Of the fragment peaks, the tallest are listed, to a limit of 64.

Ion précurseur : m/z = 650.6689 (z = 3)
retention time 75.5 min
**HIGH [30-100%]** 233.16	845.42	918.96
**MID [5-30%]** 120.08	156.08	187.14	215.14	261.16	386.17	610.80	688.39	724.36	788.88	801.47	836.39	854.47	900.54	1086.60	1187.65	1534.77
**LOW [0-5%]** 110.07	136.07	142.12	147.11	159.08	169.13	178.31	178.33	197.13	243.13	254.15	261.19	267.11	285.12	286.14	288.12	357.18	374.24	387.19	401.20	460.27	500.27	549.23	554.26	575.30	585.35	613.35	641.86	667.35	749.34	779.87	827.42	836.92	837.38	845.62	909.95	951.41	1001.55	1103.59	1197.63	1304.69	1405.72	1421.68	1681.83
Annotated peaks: 156.08 (y1 +H) | 285.12 (y2 +E) | 386.17 (y3 +T) | 549.23 (y4 +Y) | 749.34 (y6 +VT) | 951.41 (y8 +DS) | 554.26 (y9^2 +R) | 610.80 (y10^2 +I) | 667.35 (y11^2 +I) | 724.36 (y12^2 +N) | 788.88 (y13^2 +E) | 845.42 (y14^2 +L) | 918.96 (y15^2 +F) | 261.16 (b2 +IF) | 374.24 (b3 +L) | 267.11 (y2-H2O) | 779.87 (y13-H2O^2) | 909.95 (y15-H2O^2) | 641.86 (b11-H2O^2) | 233.16 (a2) | 215.14 (int(LE-CO)) | 243.13 (int(LE)) | 357.18 (int(LEN)) | 110.07 (imm. H) | 120.08 (imm. F) | 136.07 (imm. Y)
ID: IFLENIIRDSVTYTEH
Reliability: high
Modifications: none
Elemental formula: C88H136N22O28
Calculated mass: 1948.9894 Da
Error: -2.3 ppm
Intensity explained: 67%
Bonds covered: 13 of 15
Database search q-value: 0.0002
Observed mass: 1948.985 Da
Cleavage: one end was not made by the enzyme

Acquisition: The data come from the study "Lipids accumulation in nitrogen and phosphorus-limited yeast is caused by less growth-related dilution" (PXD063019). Species in the dataset: Yarrowia lipolytica and Rhodotorula toruloides. Conditions of this sample: strain: IFO0880; material: cells; method: label-free data-dependent acquisition, Orbitrap Fusion Lumos. The protease here was trypsin. The spectra were recorded with HCD fragmentation.